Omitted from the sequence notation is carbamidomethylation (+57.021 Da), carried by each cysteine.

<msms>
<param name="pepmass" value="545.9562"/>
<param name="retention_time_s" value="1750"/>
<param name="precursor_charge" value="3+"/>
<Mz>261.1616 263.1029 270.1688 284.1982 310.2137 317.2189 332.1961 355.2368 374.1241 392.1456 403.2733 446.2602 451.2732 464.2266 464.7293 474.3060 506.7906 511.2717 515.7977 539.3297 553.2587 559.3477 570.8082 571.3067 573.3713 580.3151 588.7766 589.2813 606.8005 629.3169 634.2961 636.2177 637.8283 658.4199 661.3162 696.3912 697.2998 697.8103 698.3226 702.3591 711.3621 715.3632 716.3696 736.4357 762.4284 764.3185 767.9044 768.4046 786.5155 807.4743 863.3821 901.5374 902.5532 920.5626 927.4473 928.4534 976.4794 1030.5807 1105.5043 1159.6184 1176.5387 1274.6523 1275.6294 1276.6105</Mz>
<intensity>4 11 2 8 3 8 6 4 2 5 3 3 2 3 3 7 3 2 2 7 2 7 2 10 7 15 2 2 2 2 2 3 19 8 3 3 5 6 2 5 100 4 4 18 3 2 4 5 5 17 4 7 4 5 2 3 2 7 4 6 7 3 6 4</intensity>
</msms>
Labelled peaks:
y(3): 317.2189
y(4): 446.2602
y(5): 559.3477
y(6): 658.4199
y(7): 786.5155
y(8): 901.5374
y(8)^2: 451.2732
y(9): 1030.5807
y(9)^2: 515.7977
y(10): 1159.6184
y(10)^2: 580.3151
y(11): 1274.6523
y(11)^2: 637.8283
y(12)^2: 711.3621
y(13)^2: 767.9044
y(9)-H2O^2: 506.7906
y(10)-H2O^2: 571.3067
y(11)-NH3^2: 629.3169
y(12)-H2O^2: 702.3591
int IF: 261.1616
int FD: 263.1029
int FDE: 392.1456
y(13)^2 M+1: 768.4046
Candidate peptides:
1. TIFDEEDKVLEAVK | 99%
Modifications: none; Chemical formula: C73H118N16O26; Monoisotopic mass: 1634.8403 Da; Precursor mass error: +3.9 ppm; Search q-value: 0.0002; Protein match: DNA-binding response regulator, LuxR family (MXAN_4072, Q1D523); Protein's organism: Myxococcus xanthus; Cleavage: one end was not made by the enzyme; Stretches of unproven order: A12-K14

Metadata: The sample was obtained from Myxococcus xanthus DK 1622. Experimental condition: strain: DK1622 background; material: cells. Protein cleavage by trypsin. The instrument in this experiment was Orbitrap Exploris 480; ions were fragmented by HCD.